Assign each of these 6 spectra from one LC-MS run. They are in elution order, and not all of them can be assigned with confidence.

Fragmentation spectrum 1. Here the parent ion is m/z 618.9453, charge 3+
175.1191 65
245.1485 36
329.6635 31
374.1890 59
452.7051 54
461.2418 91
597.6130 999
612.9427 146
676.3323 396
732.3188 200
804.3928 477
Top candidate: (+229.16)-C(+57.02)ASQAGM(+15.99)TAY(+79.97)GTRR (70%)
Labelled peaks: 597.6130 prec-CH4SO^3, 804.3928 b6, 676.3323 b4, 732.3188 y5, 612.9427 prec-H2O^3, 461.2418 b2, 175.1191 y1, 452.7051 y7^2, 245.1485 y4^2

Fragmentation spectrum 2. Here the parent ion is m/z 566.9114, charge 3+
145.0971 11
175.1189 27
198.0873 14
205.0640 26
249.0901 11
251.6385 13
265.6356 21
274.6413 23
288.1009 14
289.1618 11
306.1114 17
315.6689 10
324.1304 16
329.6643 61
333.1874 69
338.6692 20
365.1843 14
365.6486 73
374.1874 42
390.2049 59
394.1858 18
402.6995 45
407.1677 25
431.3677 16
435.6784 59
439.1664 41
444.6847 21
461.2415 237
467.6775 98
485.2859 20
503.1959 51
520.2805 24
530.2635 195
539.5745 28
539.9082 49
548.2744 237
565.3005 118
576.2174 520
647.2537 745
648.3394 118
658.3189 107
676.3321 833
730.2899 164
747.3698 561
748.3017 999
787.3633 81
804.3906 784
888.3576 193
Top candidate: (+229.16)-C(+57.02)ASQAGM(+15.99)TAY(+79.97)GTR (99%)
PTMs: a TMT 6/10/11-plex tag on the N-terminus, carbamidomethylation on C1, oxidation on M7 and phosphorylation on Y10 | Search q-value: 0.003 | Protein match: Calponin-3 (CNN3, Q15417) | Location: 173-185 | Order not fixed by the main ion series: G11-T12
Labelled peaks: 748.3017 y6, 676.3321 b4, 804.3906 b6, 647.2537 y5, 747.3698 b5, 576.2174 y4, 548.2744 b3, 461.2415 b2, 530.2635 b3-H2O, 888.3576 y8-CH4SO, 730.2899 y6-H2O, 648.3394 a4, 658.3189 b4-H2O, 467.6775 y8-H2O^2, 787.3633 b6-NH3, 365.6486 y6-H2O^2, 333.1874 y3, 390.2049 b1, 503.1959 y9-H2O^2, 439.1664 y7-H2O^2, 175.1189 y1, 205.0640 GM(+15.99) internal, 520.2805 a3, 306.1114 GM(+15.99)T internal, 324.1304 y5^2, 288.1009 GM(+15.99)T-H2O internal, 249.0901 M(+15.99)T internal

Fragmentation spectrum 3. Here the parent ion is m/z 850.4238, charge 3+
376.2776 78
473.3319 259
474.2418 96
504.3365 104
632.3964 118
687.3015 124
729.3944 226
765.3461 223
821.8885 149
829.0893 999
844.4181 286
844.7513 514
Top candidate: (+229.16)-EDSARVY(+79.97)ENVGLM(+15.99)QQQK(+229.16) (85%)
PTMs: a TMT 6/10/11-plex tag on the N-terminus, phosphorylation on Y7, oxidation on M13 and a TMT 6/10/11-plex tag on K17 | Protein match: Tyrosine-protein phosphatase non-receptor type 11 (PTPN11, Q06124) | Location: 574-590 | Order not fixed by the main ion series: E1-D2, S3-N9, V10-G11, M13-Q14
Labelled peaks: 829.0893 prec-CH4SO^3, 844.7513 prec-NH3^3, 844.4181 prec-H2O^3, 765.3461 b11^2, 821.8885 b12^2, 687.3015 b9^2, 632.3964 y3, 504.3365 y2, 474.2418 b2, 376.2776 y1

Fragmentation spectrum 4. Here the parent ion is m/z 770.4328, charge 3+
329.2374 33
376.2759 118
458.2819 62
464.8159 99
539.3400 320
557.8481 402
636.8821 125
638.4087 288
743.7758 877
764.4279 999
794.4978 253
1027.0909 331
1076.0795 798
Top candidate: (+229.16)-VEK(+229.16)IGEGTY(+79.97)GVVYK(+229.16) (99%)
PTMs: a TMT 6/10/11-plex tag on the N-terminus, a TMT 6/10/11-plex tag on K3, phosphorylation on Y9 and a TMT 6/10/11-plex tag on K14 | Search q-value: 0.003 | Order not fixed by the main ion series: K3-I4, G5-E6, G7-T8, G10-V11
Labelled peaks: 764.4279 prec-H2O^3, 557.8481 b6^2, 539.3400 y2, 638.4087 y3, 794.4978 y5, 636.8821 b8^2, 376.2759 y1, 464.8159 b4^2, 458.2819 b2, 329.2374 b1

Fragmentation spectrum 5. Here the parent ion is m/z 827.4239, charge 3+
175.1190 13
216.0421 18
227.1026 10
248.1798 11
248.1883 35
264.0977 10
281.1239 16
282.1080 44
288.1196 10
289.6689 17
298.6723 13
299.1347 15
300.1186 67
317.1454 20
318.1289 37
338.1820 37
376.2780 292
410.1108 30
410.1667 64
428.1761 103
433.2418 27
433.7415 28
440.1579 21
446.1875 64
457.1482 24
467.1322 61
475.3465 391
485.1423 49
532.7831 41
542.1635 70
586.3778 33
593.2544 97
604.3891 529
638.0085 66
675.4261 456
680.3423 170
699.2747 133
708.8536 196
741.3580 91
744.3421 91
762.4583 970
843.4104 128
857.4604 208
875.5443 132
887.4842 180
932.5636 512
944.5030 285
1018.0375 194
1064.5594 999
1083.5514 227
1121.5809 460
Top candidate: (+42.01)-SSTQFNK(+229.16)GPSY(+79.97)GLSAEVK(+229.16) (95%)
PTMs: acetylation on the N-terminus, a TMT 6/10/11-plex tag on K7, phosphorylation on Y11 and a TMT 6/10/11-plex tag on K18 | Protein match: Calponin-2 (CNN2, Q99439) | Location: 2-19 | Order not fixed by the main ion series: S1-T3, P9-Y11
Labelled peaks: 1064.5594 b7, 762.4583 y5, 604.3891 y3, 932.5636 y7, 1121.5809 b8, 675.4261 y4, 475.3465 y2, 376.2780 y1, 944.5030 y13^2, 708.8536 y11^2, 1018.0375 y14^2, 887.4842 y12^2, 680.3423 y10^2, 875.5443 y6, 428.1761 b4-H2O, 593.2544 b5, 300.1186 b3-H2O, 446.1875 b4, 485.1423 GPSY(+79.97) internal, 532.7831 b7^2, 318.1289 b3, 586.3778 y3-H2O, 317.1454 STQ internal, 216.0421 Imm-Y(ph), 299.1347 STQ-H2O internal, 288.1196 SAE internal

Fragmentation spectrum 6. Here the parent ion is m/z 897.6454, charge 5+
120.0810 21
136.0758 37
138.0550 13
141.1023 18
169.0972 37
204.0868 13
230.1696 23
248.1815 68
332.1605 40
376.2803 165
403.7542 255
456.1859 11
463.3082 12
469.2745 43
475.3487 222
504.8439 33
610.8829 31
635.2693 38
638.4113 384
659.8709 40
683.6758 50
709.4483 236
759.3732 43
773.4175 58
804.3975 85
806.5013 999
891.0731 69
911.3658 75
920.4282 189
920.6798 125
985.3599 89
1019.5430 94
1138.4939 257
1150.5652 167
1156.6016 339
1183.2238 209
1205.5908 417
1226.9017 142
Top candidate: (+229.16)-RK(+229.16)PS(+79.97)VPDSASPADDSFVDPGERLY(+79.97)DLNMPAYVK(+229.16) (75%) / (+229.16)-RK(+229.16)PS(+79.97)VPDSAS(+79.97)PADDSFVDPGERLYDLNMPAYVK(+229.16) (10%)
Protein match: SH2/SH3 adapter protein NCK1 (NCK1, P16333) | Location: 82-114
Labelled peaks for the leading candidate: 806.5013 y5, 1205.5908 b18^2, 638.4113 y3, 1156.6016 b18-H3PO4^2, 403.7542 y5^2, 709.4483 y4, 475.3487 y2, 1183.2238 b27^3, 376.2803 y1, 1226.9017 b28^3, 773.4175 b10-H2O^2, 683.6758 b15^3, 469.2745 y6^2, 332.1605 PAY internal, 659.8709 b7^2, 136.0758 Imm-Y, 169.0972 PA internal, 504.8439 b5-H3PO4^2, 610.8829 b7-H3PO4^2, 230.1696 cleaved tag, 120.0810 Imm-F, 141.1023 PA-CO internal

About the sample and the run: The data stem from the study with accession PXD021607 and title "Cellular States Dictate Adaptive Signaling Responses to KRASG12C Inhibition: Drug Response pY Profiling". Species of origin: Homo sapiens. Conditions of this sample: material: KRAS G12C lung cancer cell lines; genotype: KRAS G12C; extract: phosphotyrosine peptide enrichment (anti-pY-1000 and IMAC). Digestion enzyme: trypsin. Note that the instrument was Q Exactive.